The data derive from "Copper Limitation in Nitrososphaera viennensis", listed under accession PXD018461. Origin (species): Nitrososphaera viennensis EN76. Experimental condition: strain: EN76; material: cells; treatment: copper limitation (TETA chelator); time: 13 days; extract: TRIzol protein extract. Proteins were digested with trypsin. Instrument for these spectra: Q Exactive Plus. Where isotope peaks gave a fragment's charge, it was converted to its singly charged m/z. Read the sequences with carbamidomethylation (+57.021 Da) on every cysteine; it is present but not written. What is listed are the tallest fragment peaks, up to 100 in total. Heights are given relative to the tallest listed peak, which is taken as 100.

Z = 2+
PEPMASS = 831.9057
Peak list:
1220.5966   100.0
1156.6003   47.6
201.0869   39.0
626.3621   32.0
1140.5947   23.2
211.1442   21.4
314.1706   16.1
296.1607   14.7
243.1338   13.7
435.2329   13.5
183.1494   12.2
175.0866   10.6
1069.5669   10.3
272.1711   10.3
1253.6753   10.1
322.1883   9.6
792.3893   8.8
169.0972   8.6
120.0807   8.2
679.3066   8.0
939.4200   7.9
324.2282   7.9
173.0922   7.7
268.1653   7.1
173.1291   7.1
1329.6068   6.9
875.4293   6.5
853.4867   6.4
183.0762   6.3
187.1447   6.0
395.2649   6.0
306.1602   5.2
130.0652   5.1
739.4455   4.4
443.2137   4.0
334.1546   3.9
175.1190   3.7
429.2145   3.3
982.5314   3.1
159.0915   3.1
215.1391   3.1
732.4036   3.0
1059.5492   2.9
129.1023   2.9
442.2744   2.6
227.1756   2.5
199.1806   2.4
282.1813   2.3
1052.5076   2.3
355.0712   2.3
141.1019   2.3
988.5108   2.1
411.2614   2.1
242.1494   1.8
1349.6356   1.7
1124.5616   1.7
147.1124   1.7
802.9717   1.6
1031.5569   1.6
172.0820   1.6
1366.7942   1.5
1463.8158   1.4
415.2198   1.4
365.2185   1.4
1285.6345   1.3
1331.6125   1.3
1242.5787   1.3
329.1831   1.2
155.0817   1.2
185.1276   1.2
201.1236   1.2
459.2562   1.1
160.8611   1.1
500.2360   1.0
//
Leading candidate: EALEPALM[Oxidation]LEDYPR (prob. 0.99)
Mods: oxidation on M8 | Chemical formula: C73H115N17O25S | Mass error: -0.1 ppm | Explained intensity: 58% | Protein match: Exosome complex component Rrp41 (ecx1, A0A060HEZ9) | Protein positions: 104-117 | Order not shown by the fragments: E1-A2, P5-A6, E10-D11
Annotation:
mz,ion
1220.60,y10
1156.60,y10-CH4SO
201.09,b2
314.17,b3
296.16,b3-H2O
243.13,int LE
435.23,y3
272.17,y2
792.39,y6
169.10,int PA
679.31,y5
939.42,y7
173.09,a2
875.43,y7-CH4SO
183.08,b2-H2O
443.21,b4
175.12,y1
429.21,int PALM[Oxidation]
215.14,int LE-CO
1059.55,y9-CH4SO
282.18,int PAL
1052.51,y8
141.10,int PA-CO
988.51,y8-CH4SO
1349.64,y11
415.22,a4
1285.63,y11-CH4SO
185.13,int AL